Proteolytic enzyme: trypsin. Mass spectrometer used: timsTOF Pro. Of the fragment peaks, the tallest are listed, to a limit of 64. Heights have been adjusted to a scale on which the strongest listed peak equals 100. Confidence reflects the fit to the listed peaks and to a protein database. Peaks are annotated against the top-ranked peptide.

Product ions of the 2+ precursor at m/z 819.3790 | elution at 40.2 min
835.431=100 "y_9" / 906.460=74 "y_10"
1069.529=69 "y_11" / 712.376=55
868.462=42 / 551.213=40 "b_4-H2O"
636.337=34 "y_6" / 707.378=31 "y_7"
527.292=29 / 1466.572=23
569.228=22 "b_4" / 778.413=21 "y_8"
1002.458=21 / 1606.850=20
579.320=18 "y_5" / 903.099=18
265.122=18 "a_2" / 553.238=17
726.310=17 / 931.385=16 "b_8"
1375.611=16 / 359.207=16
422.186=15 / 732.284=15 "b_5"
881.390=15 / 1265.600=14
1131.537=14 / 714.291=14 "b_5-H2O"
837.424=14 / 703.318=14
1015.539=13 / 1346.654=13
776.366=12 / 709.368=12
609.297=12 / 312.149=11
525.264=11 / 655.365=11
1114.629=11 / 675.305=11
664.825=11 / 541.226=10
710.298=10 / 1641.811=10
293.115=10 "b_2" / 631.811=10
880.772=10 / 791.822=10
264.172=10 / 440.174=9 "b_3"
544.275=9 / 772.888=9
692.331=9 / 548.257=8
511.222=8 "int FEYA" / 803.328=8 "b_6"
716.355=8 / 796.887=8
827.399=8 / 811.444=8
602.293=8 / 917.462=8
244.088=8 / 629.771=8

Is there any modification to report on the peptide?
None to report.

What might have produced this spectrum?
EYFEYAGAAGGFIDK - 99%

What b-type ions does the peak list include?
b2, b3, b4, b5, b6 and b8.